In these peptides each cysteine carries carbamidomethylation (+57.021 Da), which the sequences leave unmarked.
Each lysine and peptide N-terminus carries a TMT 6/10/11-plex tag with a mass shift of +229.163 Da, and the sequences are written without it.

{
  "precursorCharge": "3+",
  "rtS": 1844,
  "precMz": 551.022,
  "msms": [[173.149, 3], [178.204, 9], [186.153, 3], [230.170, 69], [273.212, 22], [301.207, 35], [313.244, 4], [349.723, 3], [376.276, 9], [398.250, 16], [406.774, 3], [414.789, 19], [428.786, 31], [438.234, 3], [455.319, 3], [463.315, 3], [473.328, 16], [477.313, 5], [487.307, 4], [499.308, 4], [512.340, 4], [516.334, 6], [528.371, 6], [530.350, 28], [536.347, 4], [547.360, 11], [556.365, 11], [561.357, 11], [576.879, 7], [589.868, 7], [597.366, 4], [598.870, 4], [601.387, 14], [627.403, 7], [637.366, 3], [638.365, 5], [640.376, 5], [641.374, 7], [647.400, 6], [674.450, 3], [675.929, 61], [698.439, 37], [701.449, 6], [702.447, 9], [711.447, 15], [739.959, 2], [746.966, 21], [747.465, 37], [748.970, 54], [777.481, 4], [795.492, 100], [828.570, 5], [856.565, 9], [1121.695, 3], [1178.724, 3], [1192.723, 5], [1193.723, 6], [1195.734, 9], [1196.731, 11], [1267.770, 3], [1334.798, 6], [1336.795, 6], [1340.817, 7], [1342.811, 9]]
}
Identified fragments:
230.170	cleaved tag
273.212	a1
301.207	b1
349.723	y5^2
376.276	y1
398.250	y6^2
428.786	b4^2
455.319	y2-H2O
473.328	y2
477.313	b5^2
499.308	b3
512.340	y3-H2O
530.350	y3
556.365	int. PTK
561.357	b7^2
576.879	y7^2
589.868	b8^2
601.387	y4
627.403	y8^2
675.929	y9^2
698.439	y5
795.492	y6
828.570	a4
856.565	b4
1178.724	b8
Interpretation: APTKPPAGPK, 0.99
Molecular formula: C68[13C]12H134N15[15N]3O18 | Intensity explained: 61% | Bonds covered: 9 of 9 | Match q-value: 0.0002 | From protein: ELL-associated factor 1 (Eaf1, Q9D4C5) | Protein positions: 147-156 | Order not shown by the fragments: none

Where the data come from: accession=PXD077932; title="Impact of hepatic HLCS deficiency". This one is from Mus musculus. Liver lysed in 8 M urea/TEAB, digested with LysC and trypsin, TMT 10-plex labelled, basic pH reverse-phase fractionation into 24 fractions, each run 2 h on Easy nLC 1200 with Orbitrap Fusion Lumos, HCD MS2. Digestion protease: trypsin. Acquisition details: instrument Orbitrap Fusion Lumos, fragmentation HCD.